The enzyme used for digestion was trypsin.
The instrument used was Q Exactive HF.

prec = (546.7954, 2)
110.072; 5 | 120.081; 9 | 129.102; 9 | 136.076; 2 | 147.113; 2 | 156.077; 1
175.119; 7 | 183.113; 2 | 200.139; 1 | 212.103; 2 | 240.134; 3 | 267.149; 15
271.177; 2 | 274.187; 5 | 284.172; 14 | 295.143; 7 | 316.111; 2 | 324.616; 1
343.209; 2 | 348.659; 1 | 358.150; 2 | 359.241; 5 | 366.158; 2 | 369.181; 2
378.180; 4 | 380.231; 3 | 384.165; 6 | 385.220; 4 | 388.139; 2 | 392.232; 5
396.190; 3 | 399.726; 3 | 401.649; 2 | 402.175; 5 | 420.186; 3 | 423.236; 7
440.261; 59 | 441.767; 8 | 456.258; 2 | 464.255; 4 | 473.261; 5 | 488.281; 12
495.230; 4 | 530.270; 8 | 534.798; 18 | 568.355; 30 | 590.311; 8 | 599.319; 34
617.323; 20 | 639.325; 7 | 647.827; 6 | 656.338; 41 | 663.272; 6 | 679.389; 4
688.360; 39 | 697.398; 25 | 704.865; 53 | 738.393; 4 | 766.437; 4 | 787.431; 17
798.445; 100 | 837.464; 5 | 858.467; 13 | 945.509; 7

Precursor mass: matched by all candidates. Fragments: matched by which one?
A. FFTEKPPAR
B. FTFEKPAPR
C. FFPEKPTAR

FFTEKPPAR, labeled A.

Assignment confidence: 0.99
Ions assigned:
  175.119 y1
  343.209 y3
  440.261 y4
  568.355 y5
  697.398 y6
  798.445 y7
  399.726 y7^2+
  945.509 y8
  473.261 y8^2+
  295.143 b2
  396.190 b3
  423.236 y4-NH3
  679.389 y6-H2O
  464.255 y8-H2O^2+
  378.180 b3-H2O
  267.149 a2
  120.081 immonium F